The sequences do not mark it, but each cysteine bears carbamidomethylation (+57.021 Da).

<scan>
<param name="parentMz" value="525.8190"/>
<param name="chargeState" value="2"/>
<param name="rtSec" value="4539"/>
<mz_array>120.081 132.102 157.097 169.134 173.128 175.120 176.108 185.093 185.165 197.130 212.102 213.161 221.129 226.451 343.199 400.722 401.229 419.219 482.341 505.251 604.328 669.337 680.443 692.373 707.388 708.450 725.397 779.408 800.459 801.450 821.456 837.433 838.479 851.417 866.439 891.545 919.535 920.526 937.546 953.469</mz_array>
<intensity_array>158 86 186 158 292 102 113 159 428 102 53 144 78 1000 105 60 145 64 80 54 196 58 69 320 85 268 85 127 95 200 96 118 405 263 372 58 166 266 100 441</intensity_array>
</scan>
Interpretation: IVIRPEPNL [high]
Mods: none | Mass error: +0.1 ppm | Bonds covered: 6 of 8 | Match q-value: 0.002 | From protein: Laminin subunit alpha-2 (LAMA2, P24043) | Location: 2609-2617 | Taxon: Homo sapiens | Specificity: one end was not made by the enzyme | Order not fixed by the main ion series: P5-E6, P7-N8
Ion assignments:
- 132.10: y1+
- 185.17: a2+
- 213.16: b2+
- 343.20: y3+
- 482.34: b4+
- 680.44: a6+
- 707.39: y6-H2O+
- 708.45: b6+
- 725.40: y6+
- 821.46: y7-NH3+
- 838.48: y7+
- 891.55: a8+
- 919.54: b8+
- 920.53: y8-NH3+
- 937.55: y8+

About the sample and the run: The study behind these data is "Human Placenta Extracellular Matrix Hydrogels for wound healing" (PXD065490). The sample material stems from Homo sapiens. Experimental condition: material: decellularized placental extracellular matrix. The digest was prepared with trypsin. The experiment used Orbitrap Exploris 480 as its mass spectrometer.